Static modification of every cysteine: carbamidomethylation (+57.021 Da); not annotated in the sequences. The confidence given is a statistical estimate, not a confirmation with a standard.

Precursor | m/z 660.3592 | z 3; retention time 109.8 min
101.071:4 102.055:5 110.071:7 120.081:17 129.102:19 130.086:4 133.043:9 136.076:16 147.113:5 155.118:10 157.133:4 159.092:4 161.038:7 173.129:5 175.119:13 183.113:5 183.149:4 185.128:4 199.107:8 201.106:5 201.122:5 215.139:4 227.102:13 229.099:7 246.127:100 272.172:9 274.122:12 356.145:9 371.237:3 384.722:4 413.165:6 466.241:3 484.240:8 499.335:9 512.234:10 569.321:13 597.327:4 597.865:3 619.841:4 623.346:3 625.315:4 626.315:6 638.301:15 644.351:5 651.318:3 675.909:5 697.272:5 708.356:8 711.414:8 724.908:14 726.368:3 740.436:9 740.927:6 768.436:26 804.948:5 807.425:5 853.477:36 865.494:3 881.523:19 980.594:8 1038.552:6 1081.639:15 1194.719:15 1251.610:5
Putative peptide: CIPEEGVLTVLGPDKVPR
Confidence: 0.99
Molecular formula: C87H147N23O27S | Calculated mass: 1978.0557 Da | Error: +0.0 ppm | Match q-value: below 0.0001 | Source protein: Kynurenine 3-monooxygenase (Kmo, Q91WN4) | Residues: 139-156 | Measured neutral mass: 1978.056 Da | Residues the ladder does not order: C1-I2, G6-V7, P13-D14
What each peak is:
| m/z | ion |
|---|---|
| 102.055 | Imm-E |
| 133.043 | a(1)+ |
| 173.129 | internal TV-CO |
| 175.119 | y(1)+ |
| 183.113 | internal TV-H2O |
| 199.107 | internal PE-CO |
| 201.122 | internal TV |
| 215.139 | internal LT |
| 227.102 | internal PE |
| 246.127 | a(2)+ |
| 272.172 | y(2)+ |
| 274.122 | b(2)+ |
| 356.145 | internal PEE |
| 371.237 | y(3)+ |
| 384.722 | y(7)++ |
| 413.165 | internal PEEG |
| 499.335 | y(4)+ |
| 512.234 | internal PEEGV |
| 569.321 | y(16)+++ |
| 597.865 | y(11)++ |
| 625.315 | internal PEEGVL |
| 675.909 | y(13)++ |
| 711.414 | y(6)+ |
| 740.436 | y(14)++ |
| 768.436 | y(7)+ |
| 804.948 | y(15)++ |
| 853.477 | y(16)++ |
| 881.523 | y(8)+ |
| 980.594 | y(9)+ |
| 1081.639 | y(10)+ |
| 1194.719 | y(11)+ |

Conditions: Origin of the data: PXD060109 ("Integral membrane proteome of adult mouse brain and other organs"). The sample was obtained from Mus musculus. Recorded for this sample: genotype: wild type; material: spleen; extract: integral membrane fraction (carbonate-extracted); time: adult. enzyme=trypsin.